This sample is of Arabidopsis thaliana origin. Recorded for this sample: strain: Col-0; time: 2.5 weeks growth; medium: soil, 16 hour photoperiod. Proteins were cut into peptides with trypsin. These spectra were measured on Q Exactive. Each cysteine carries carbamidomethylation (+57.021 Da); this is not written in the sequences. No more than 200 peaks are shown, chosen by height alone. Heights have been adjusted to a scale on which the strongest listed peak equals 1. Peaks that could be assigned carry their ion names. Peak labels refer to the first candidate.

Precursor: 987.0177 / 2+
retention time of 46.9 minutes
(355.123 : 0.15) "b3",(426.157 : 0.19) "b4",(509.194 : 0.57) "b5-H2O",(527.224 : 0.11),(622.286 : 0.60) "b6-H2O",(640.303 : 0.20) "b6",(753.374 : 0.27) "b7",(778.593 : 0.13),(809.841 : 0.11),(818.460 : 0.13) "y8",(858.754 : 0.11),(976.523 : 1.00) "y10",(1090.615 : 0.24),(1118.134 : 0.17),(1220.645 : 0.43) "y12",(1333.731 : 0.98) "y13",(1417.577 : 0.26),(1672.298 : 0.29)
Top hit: (fo)-DPNATIIMLGTGTGIAPFR
Match confidence: 0.40
Competing matches: another sequence or form, 0.60
Precursor neutral mass: 1972.021 Da